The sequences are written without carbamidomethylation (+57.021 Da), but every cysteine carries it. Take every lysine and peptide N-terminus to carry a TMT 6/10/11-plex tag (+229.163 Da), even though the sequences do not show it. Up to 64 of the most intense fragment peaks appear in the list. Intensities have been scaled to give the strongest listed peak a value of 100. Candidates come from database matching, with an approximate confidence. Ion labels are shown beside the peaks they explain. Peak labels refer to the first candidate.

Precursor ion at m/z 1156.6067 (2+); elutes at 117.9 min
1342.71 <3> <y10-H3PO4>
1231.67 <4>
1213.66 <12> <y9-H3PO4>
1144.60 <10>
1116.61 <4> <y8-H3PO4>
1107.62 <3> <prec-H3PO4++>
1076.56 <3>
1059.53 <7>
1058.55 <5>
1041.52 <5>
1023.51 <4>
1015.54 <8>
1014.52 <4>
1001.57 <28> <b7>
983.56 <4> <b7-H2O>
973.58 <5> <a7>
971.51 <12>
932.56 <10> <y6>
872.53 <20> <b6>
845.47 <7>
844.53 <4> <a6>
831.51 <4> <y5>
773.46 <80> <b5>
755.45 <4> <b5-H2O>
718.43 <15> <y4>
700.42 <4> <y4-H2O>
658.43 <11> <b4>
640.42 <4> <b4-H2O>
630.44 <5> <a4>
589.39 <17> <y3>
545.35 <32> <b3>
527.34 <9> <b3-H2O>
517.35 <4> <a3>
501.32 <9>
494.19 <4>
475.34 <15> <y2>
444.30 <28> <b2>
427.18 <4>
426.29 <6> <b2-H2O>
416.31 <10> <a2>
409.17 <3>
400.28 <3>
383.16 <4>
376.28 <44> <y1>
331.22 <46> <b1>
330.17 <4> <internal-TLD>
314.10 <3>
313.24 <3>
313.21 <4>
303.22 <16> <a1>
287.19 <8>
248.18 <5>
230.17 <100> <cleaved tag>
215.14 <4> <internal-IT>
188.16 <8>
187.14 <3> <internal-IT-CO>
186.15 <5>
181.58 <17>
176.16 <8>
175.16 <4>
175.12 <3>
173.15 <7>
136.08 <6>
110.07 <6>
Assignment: TITLDVEPS[Phospho]DTIENVK (prob. 99%)
Modified residues: phosphorylation on S9
Elemental formula: C92[13C]8H169N20[15N]2O37P
Theoretical neutral mass: 2311.1966 Da
Intensity explained: 75%
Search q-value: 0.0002
Stretches of unproven order: P8-D10

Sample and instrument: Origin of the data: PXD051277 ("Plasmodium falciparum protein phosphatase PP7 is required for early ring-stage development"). The sample was obtained from Plasmodium falciparum 3D7. Recorded for this sample: strain: 3D7 DiCre PP7-HA:loxP; material: schizonts (saponin-lysed parasite pellet); medium: RPMI 1640 with Albumax II in human erythrocytes; extract: SMOAC phosphopeptide enrichment, basic reversed-phase fractionation; tmt channels: vehicle (DMSO) vs rapamycin-induced PP7 disruption, 5 each; fraction: fraction 4. Enzymatic digestion was performed using trypsin. Tandem mass spectra were obtained on Orbitrap Eclipse by means of HCD fragmentation.